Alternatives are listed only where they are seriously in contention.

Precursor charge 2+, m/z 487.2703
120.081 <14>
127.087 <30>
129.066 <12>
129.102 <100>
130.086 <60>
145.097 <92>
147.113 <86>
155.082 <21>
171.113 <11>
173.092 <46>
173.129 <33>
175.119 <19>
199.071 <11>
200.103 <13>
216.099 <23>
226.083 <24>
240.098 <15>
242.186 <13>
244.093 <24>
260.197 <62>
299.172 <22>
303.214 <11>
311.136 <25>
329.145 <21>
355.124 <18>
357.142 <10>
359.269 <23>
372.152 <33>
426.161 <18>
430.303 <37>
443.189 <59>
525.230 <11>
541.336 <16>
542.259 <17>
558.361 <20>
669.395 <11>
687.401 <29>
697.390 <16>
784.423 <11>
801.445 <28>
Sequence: ATNEQAVIK, 0.99
Precursor mass error: +2.1 ppm
Share of listed intensity explained: 79%
Bonds covered: 7 of 8
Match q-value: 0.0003
Ions assigned: {"y1": 147.113, "y2": 260.197, "y3": 359.269, "y4": 430.303, "y5": 558.361, "y6": 687.401, "y7": 801.445, "b2": 173.092, "y1-18": 129.102, "y1-17": 130.086, "y2-18": 242.186, "y5-17": 541.336, "y6-18": 669.395, "y7-17": 784.423, "b2-18": 155.082, "a2": 145.097, "int AV": 171.113, "int QA": 200.103, "int TN": 216.099, "int NE-18": 226.083, "int NE": 244.093, "int QAV": 299.172, "int EQA-18": 311.136, "int EQA": 329.145, "int NEQ": 372.152, "int NEQA": 443.189}

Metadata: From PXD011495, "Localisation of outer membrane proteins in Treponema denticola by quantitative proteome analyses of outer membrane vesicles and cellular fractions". The sample material stems from Treponema denticola ATCC 35405. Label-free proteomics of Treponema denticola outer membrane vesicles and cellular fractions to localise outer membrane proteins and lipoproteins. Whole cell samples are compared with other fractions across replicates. Enzyme: trypsin. The spectra come from Q Exactive, and fragmentation was by HCD.